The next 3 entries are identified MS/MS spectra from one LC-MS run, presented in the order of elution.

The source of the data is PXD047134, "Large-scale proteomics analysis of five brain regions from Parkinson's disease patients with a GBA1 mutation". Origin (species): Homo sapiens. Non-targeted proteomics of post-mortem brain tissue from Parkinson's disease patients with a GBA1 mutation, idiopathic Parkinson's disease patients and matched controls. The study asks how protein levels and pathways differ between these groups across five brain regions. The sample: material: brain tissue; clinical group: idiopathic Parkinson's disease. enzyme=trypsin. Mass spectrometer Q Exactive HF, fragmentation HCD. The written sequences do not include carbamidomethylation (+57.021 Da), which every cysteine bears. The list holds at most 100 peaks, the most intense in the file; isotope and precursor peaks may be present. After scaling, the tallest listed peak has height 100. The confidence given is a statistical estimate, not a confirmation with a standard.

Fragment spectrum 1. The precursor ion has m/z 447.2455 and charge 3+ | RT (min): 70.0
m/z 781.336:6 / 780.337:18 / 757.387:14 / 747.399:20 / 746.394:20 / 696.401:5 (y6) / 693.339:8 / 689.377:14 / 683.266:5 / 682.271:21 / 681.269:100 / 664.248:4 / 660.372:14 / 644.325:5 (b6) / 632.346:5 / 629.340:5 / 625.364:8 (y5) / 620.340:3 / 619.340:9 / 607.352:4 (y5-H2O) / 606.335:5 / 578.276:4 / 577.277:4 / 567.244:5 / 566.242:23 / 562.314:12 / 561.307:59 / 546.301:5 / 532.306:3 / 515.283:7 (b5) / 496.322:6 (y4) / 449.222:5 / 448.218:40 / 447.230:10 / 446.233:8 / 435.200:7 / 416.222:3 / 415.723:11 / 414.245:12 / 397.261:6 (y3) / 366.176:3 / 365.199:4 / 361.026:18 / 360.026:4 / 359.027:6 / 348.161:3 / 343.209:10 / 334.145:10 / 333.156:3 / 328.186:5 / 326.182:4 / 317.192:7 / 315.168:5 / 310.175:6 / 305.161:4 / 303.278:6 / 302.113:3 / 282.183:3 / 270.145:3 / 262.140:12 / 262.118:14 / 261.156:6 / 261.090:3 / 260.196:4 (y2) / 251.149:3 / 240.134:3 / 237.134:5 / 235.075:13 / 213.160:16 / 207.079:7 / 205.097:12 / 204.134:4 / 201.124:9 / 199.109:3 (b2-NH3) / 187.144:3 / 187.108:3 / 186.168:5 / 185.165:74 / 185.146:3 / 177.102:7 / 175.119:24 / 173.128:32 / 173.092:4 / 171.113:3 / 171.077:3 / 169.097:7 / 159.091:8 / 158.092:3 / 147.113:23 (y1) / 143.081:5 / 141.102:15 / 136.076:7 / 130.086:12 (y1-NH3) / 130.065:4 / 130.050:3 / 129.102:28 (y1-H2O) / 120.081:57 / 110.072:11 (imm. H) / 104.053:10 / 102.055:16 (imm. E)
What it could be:
#1 KSLADEAEVHLK	probable
Modified residues: none
Mass error: +0.3 ppm
Intensity explained: 12%
From protein: Growth arrest-specific protein 7 (GAS7, O60861)
Neutral mass: 1338.715 Da
Apparently also in the isolation window: FGGAFAPAR (2+), giving 175.12 [y1], 205.10 [b2], 262.12 [b3], 333.16 [b4], 343.21 [y3], 414.25 [y4], 632.35 [y6], 746.39 [y8]

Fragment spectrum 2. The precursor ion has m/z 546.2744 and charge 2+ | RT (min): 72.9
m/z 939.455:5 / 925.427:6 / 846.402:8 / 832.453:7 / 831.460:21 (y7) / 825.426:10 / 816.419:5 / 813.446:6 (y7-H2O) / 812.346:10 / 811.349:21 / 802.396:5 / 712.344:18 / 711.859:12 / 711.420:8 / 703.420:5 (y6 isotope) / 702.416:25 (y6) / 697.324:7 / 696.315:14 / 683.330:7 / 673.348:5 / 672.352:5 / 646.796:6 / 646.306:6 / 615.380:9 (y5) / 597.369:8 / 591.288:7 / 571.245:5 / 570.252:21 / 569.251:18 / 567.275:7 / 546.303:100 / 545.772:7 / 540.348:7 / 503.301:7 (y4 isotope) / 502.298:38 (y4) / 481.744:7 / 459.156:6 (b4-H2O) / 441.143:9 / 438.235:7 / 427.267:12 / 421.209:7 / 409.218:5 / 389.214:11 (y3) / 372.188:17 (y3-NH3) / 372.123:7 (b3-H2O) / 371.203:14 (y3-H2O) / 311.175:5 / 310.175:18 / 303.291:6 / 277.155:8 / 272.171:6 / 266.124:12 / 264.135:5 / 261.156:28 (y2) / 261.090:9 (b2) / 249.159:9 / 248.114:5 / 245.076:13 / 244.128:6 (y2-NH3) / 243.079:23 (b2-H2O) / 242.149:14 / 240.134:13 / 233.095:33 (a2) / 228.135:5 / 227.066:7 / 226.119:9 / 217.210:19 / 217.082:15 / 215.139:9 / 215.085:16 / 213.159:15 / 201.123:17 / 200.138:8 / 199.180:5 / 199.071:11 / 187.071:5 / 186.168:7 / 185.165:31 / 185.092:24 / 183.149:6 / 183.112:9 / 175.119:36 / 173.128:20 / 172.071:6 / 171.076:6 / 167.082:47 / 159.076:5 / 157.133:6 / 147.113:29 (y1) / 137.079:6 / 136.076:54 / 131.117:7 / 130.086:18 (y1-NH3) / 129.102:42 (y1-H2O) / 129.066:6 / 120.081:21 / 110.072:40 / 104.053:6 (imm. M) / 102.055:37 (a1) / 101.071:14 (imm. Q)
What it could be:
#1 EMESILQNK	confident
Modified residues: none
Mass error: +1.3 ppm
Intensity explained: 30%
From protein: Secernin-3 (SCRN3, Q0VDG4)
Neutral mass: 1090.534 Da
Apparently also in the isolation window: KQAVIGNLDEEQYK (3+), giving 310.18 [y2], 427.27 [b4], 438.24 [y3], 540.35 [b5], 567.28 [y4], 597.37 [b6], 696.32 [y5], 811.35 [y6]

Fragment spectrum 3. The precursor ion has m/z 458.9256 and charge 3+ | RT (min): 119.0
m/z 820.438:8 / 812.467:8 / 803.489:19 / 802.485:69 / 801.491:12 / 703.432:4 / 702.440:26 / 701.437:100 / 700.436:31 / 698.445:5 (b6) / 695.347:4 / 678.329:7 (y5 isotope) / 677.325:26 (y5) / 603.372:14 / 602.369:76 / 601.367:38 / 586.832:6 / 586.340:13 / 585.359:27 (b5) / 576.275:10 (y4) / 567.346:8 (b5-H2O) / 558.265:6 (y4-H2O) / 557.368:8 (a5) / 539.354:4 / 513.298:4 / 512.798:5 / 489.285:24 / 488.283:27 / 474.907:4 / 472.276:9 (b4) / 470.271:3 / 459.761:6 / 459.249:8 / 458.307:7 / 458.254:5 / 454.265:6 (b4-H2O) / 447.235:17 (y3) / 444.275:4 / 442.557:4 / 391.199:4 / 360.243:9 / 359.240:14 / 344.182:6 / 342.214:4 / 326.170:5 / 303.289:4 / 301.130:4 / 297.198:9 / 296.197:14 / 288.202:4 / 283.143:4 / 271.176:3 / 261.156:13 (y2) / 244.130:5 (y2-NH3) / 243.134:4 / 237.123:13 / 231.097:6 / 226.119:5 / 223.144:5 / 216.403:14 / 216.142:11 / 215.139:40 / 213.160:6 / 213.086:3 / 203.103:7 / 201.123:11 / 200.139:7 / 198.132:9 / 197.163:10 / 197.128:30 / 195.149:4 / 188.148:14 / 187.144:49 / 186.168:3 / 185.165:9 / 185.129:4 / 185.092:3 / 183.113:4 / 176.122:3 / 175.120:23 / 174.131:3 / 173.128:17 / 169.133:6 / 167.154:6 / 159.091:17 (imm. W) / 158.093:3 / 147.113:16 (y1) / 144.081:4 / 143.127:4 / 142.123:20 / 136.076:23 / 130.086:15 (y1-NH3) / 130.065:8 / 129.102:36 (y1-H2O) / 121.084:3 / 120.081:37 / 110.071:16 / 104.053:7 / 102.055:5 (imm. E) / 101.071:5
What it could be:
#1 KIETLLTEWNK	confident
Modified residues: none
Mass error: -0.4 ppm
Intensity explained: 18%
From protein: DmX-like protein 2 (DMXL2, Q8TDJ6)
Neutral mass: 1373.755 Da